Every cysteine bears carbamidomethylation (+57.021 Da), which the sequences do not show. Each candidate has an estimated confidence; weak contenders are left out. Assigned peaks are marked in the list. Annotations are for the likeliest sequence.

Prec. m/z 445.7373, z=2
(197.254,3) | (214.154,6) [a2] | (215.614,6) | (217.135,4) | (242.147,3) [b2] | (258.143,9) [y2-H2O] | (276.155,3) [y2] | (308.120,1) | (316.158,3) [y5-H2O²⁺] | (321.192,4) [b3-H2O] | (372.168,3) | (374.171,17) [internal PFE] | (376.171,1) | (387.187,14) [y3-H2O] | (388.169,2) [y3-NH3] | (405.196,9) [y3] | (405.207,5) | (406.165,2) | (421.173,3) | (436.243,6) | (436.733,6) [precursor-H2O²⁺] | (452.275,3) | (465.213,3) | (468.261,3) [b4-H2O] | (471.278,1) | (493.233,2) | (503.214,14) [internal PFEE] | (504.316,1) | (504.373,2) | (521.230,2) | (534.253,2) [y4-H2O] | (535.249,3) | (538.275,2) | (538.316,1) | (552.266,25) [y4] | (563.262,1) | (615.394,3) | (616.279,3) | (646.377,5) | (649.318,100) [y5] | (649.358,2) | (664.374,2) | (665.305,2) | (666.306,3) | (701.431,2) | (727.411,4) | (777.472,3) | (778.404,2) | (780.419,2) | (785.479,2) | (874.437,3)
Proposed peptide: QLPFEEK
How sure: fairly confident
PTMs: none | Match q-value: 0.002 | Residues the ladder does not order: Q1-L2, E6-K7

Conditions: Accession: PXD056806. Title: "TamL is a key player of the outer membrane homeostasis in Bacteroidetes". The sample comes from Flavobacterium johnsoniae. Protein cleavage by trypsin. The experiment used timsTOF Pro as its mass spectrometer.